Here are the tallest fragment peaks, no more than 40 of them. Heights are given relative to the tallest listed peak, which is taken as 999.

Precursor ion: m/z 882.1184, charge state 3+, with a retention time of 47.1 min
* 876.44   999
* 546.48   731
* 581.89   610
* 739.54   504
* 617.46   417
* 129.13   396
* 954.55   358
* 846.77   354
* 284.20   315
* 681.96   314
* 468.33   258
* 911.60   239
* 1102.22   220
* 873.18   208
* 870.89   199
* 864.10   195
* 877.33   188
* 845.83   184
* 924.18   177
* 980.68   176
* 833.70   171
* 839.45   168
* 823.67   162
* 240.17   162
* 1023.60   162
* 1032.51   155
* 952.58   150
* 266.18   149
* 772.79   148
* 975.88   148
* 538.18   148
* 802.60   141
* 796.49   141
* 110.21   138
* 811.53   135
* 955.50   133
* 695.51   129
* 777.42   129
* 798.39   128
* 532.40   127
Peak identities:
y2: 284.20
y4: 468.33
y6: 695.51
y8: 952.58
y9: 1023.60
y15 2+: 777.42
y16 2+: 845.83
y18 2+: 924.18
y19 2+: 980.68
y21 2+: 1102.22
y23 3+: 796.49
y24 3+: 839.45
b7: 798.39
b9: 954.55
b10 2+: 546.48
b11 2+: 581.89
b12 2+: 617.46
b13 2+: 681.96
b14 2+: 739.54
b16 2+: 811.53
b17 2+: 846.77
b18 2+: 911.60
b19 2+: 975.88
b20 2+: 1032.51
y1-H2O: 129.13
y2-H2O: 266.18
b2-H2O: 240.17
b16-H2O 2+: 802.60
b24 3+ or y24-H2O 3+: 833.70
precursor-H2O 3+: 876.44
imm(H): 110.21
b9 isotope: 955.50
Proposed peptide: KELANELGVHAAEDGSAEQNIALHK
Confidence in the match: confident
Alternatives: n/a
Mods: none
Formula: C112H182N34O40
Precursor mass error: +3.1 ppm
Share of listed intensity explained: 86%
Cleavages seen: 18 of 24
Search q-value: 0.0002
Source protein: DUF3597 domain-containing protein (N4G62_12095, A0ABU5LS51)
Position in protein: 96-120
Observed mass: 2643.333 Da
Residues whose order the peaks leave open: L3-A4, N5-E6, G8-V9, G15-S16, A22-L23, H24-K25

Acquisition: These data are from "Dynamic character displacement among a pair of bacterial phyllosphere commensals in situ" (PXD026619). The study covers Rhizobium sp. Leaf68 and Sphingomonas sp. Leaf257. Digestion was done with trypsin. Acquisition: HCD on Orbitrap Fusion. Fragments were measured at unit resolution, so match them within 0.5 m/z.